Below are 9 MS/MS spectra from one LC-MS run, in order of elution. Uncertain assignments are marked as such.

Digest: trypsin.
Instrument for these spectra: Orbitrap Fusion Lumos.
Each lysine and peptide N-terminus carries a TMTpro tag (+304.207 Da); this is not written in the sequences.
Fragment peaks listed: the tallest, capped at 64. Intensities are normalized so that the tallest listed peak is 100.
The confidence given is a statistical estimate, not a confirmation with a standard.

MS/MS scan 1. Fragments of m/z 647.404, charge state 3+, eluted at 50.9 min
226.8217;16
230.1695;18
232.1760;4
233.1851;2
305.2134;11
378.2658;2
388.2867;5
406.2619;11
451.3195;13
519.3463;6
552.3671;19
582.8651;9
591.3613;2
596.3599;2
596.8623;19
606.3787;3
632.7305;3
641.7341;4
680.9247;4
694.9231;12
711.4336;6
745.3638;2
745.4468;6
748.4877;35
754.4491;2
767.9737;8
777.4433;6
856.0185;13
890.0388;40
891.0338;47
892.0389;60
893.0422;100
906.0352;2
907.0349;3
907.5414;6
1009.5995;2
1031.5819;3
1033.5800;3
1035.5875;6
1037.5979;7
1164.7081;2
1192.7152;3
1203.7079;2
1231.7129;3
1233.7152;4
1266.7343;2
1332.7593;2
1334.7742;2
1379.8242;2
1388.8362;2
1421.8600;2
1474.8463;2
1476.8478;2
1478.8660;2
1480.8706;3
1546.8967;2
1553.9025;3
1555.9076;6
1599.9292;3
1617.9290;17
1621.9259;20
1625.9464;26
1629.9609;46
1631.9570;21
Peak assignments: 305.21: cleaved tag; 378.27: a1+; 406.26: b1+; 451.32: y1+; 519.35: b2+; 552.37: y2+; 596.86: b6++; 606.38: b3+; 641.73: prec-NH3+++; 694.92: b8++; 711.43: y8++; 745.45: b9++; 748.49: y4+; 767.97: y9++; 1192.72: b6+; 1388.84: b8+; 1421.86: y8+
Candidate peptides:
1) TLSN(-nh3)GKPVTK, 0.70
Precursor neutral mass: 1939.190 Da

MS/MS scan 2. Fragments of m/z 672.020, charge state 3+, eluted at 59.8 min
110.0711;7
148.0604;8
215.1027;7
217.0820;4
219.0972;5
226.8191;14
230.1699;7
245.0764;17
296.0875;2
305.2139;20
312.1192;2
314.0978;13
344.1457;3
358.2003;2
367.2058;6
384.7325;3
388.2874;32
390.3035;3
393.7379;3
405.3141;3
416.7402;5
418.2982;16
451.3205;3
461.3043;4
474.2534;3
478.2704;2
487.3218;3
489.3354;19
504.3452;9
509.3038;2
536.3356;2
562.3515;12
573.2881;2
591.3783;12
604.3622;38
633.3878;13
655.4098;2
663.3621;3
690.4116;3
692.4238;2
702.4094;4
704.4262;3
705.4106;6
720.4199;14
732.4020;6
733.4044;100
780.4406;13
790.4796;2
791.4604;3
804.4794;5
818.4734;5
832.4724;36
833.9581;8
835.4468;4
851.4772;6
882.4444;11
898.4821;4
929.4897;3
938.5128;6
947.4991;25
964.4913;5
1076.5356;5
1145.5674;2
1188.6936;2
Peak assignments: 148.06: y1+; 215.10: internal VD; 217.08: internal ES; 219.10: y2+; 245.08: internal DE; 305.21: cleaved tag; 344.15: internal DEV; 390.30: a1+; 418.30: b1+; 489.34: b2+; 504.35: internal AK; 562.35: internal KE; 591.38: internal SAK; 604.36: b3+; 633.39: internal AKE; 704.43: internal AKEA; 705.41: a4+; 720.42: internal ESAK; 733.40: b4+; 780.44: y4+; 804.48: a5+; 832.47: b5+; 833.96: b10++; 851.48: y5+; 898.48: b11++; 929.49: b6-H2O+; 938.51: y6+; 947.50: b6+; 1076.54: b7+; 1145.57: b8-H2O+
Candidate peptides:
1) LADEVDESAKEAE, 0.99
Bond coverage: 12 of 12; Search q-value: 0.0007; Precursor neutral mass: 2013.038 Da; Peptide ends: one end was not made by the enzyme

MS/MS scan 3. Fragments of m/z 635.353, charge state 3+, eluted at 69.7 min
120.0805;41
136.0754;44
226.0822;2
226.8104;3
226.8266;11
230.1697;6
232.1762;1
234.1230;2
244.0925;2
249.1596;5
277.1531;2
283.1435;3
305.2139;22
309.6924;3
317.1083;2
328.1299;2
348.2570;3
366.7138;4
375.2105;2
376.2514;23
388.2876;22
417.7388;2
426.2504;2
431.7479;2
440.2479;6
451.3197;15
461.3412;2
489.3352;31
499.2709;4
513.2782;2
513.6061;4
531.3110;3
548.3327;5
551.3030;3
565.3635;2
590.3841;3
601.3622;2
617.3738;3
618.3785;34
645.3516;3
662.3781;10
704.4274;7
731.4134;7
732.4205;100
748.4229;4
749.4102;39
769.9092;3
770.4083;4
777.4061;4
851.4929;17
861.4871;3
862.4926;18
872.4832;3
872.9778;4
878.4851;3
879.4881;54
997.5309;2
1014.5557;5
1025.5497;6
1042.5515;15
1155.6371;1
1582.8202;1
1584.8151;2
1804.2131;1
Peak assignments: 120.08: immonium F; 136.08: immonium Y; 226.08: internal EN-H2O; 244.09: internal EN; 249.16: internal YI-CO; 277.15: internal YI; 305.21: cleaved tag; 348.26: a1+; 375.21: y4++; 376.25: b1+; 431.75: y5++; 451.32: y1+; 461.34: a2+; 489.34: b2+; 513.28: y6++; 531.31: y2-NH3+; 548.33: y2+; 590.38: a3+; 618.38: b3+; 645.35: y3-NH3+; 662.38: y3+; 704.43: a4+; 732.42: b4+; 749.41: y4+; 851.49: a5+; 862.49: y5+; 879.49: b5+; 1014.56: a6+; 1025.55: y6+; 1042.55: b6+; 1155.64: b7+
Candidate peptides:
1) AIENFYISNN(-nh3)K, 0.55
2) AIENFYISN(-nh3)NK, 0.20
The site of the modification is ambiguous.
Precursor neutral mass: 1903.037 Da

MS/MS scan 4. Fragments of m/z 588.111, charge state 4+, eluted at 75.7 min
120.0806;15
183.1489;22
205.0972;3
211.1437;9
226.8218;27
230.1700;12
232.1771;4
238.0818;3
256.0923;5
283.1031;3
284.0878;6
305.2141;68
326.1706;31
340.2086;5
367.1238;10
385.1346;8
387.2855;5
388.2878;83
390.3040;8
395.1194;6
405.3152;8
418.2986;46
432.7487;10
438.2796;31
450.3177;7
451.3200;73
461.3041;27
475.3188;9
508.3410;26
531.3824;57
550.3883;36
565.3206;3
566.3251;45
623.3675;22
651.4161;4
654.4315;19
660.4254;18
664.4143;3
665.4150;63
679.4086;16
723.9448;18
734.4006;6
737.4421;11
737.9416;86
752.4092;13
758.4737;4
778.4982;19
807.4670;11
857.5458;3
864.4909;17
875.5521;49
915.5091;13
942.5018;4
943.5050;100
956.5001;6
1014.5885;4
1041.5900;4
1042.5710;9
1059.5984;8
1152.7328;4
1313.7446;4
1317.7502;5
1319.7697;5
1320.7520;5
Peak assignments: 183.15: internal PL-CO; 211.14: internal PL; 284.09: internal EN(-nh3)G; 305.21: cleaved tag; 326.17: internal PLD; 390.30: a1+; 418.30: b1+; 438.28: y5++; 451.32: y1+; 531.38: b2+; 550.39: y2+; 654.43: y6++; 660.43: b3+; 665.42: y3+; 737.94: b8++; 758.47: internal EVKP; 778.50: y4+; 857.55: y5-H2O+; 875.55: y5+; 915.51: a6+; 943.51: b6+; 1042.57: b7+
Candidate peptides:
1) ILEN(-nh3)GEVKPLDVK, 0.70
Precursor neutral mass: 2348.415 Da

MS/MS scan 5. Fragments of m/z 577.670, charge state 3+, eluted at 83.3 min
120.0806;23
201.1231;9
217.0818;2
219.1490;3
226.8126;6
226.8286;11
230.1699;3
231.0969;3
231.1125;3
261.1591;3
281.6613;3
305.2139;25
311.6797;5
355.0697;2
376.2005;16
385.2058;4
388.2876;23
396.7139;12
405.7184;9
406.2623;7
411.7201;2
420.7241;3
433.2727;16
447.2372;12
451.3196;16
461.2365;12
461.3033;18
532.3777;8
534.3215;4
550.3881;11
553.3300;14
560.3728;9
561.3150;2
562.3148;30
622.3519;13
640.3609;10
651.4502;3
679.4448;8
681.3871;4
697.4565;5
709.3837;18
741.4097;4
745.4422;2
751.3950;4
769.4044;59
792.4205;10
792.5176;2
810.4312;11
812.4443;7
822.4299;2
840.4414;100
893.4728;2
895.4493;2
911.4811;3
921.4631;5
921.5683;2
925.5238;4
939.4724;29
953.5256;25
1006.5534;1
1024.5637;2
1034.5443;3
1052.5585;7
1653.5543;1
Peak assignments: none made
Candidate peptides: none found
Precursor neutral mass: 1729.988 Da

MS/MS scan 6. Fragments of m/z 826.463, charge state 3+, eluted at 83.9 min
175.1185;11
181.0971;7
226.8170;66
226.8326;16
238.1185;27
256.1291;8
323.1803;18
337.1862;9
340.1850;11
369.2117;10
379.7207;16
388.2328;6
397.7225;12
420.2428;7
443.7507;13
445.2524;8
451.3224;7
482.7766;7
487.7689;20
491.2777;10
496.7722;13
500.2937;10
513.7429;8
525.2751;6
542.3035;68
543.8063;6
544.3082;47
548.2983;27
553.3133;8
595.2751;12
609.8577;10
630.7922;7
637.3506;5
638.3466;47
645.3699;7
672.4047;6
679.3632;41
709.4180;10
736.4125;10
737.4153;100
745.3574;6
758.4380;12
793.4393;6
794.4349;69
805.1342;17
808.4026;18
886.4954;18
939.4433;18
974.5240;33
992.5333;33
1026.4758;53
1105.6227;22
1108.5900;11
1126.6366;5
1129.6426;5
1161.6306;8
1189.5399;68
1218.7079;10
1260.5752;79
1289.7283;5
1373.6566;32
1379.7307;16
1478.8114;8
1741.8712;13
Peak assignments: 175.12: y1+; 548.30: b2+; 672.40: y6+; 758.44: b4+; 886.50: b5+; 1108.59: y10+; 1379.73: y13+; 1478.81: y14+
Candidate peptides:
1) ENPLQIVGTINANHALLAQ(deam)R, 0.80
Precursor neutral mass: 2476.367 Da

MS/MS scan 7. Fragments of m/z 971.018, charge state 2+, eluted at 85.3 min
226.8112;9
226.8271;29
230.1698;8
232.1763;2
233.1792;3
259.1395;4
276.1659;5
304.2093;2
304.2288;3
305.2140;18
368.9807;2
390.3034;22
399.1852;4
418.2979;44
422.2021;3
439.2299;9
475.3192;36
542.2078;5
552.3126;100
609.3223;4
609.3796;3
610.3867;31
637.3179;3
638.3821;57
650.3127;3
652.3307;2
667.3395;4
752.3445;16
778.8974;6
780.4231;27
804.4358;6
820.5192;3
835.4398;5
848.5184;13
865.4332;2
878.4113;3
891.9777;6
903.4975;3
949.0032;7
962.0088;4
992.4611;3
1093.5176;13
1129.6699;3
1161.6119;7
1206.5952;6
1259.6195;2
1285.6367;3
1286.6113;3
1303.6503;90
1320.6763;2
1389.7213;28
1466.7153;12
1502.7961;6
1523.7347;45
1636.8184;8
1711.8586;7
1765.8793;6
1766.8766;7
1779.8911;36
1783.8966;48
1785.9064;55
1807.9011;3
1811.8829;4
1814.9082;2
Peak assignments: 259.14: y2-NH3+; 276.17: y2+; 305.21: cleaved tag; 390.30: a1+; 418.30: b1+; 422.20: y3-NH3+; 439.23: y3+; 475.32: b2+; 552.31: y4+; 610.39: a3+; 637.32: internal PITD(-h2o)DL; 638.38: b3+; 650.31: y5-NH3+; 652.33: y11++; 667.34: y5+; 780.42: y6+; 820.52: a5+; 848.52: b5+; 962.01: prec-H2O++; 992.46: y8+; 1093.52: y9+; 1161.61: b8+; 1206.60: y10+; 1285.64: y11-H2O+; 1303.65: y11+; 1389.72: b10+; 1466.72: y12+; 1502.80: b11+; 1523.73: y13+
Candidate peptides:
1) LGYPITD(-h2o)DLDIYTR, 0.50
2) LGYPITDD(-h2o)LDIYTR, 0.30
3) LGYPIT(-h2o)DDLDIYTR, 0.10
The site of the modification is ambiguous.
Precursor neutral mass: 1940.021 Da

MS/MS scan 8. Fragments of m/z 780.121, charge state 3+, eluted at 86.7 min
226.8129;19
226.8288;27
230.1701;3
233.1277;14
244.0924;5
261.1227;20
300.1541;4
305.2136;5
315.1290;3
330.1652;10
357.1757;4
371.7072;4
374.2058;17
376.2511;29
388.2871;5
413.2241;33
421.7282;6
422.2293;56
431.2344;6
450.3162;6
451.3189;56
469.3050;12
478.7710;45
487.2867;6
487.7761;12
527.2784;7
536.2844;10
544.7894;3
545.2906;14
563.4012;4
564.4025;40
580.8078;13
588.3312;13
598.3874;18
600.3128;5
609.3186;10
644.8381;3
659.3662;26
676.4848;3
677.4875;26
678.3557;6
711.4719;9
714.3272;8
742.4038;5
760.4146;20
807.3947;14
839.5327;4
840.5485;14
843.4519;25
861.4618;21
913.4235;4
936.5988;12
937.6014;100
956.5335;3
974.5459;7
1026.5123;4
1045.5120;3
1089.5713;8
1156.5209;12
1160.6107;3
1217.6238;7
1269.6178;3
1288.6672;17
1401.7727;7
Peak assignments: 233.13: internal PY-CO; 244.09: internal DAG; 261.12: internal PY; 300.15: internal IDA; 305.21: cleaved tag; 315.13: internal DAGA; 330.17: internal TID; 357.18: internal IDAG; 374.21: internal IPY; 376.25: b1+; 451.32: y1+; 469.31: y5++; 487.29: internal IPYL; 564.40: y2+; 588.33: b3+; 659.37: b4+; 677.49: y3+; 742.40: b5-H2O+; 760.41: b5+; 840.55: y4+; 843.45: b6-H2O+; 861.46: b6+; 937.60: y5+; 956.53: b7-H2O+; 974.55: b7+; 1089.57: b8+; 1160.61: b9+; 1217.62: b10+; 1288.67: b11+
Candidate peptides:
1) APN(deam)ATTIDAGAIPYLLK, 0.98
Bond coverage: 15 of 16; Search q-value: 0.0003; Precursor neutral mass: 2337.341 Da

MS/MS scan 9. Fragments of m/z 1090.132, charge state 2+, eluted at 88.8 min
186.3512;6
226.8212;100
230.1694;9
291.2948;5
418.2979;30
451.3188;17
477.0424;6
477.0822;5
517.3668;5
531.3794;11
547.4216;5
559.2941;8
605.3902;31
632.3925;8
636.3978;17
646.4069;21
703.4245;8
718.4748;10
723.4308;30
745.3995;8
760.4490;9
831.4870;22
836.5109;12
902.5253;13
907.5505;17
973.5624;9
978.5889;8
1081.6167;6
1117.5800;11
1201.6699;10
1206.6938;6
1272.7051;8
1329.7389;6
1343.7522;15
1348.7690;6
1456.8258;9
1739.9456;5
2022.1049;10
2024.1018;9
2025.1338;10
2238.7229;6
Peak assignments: 418.30: b1+; 451.32: y1+; 531.38: b2+; 636.40: y3+; 646.41: b3+; 723.43: y4+; 760.45: b4+; 831.49: b5+; 836.51: y5+; 902.53: b6+; 907.55: y6+; 973.56: b7+; 978.59: y7+; 1081.62: prec-NH3++; 1201.67: b9+; 1206.69: y9+; 1272.71: b10+; 1343.75: b11+; 1348.77: y11+; 1456.83: b12+
Candidate peptides:
1) LLDNAAADLAAISGQK, 0.99
Bond coverage: 13 of 15; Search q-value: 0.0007; Precursor neutral mass: 2178.249 Da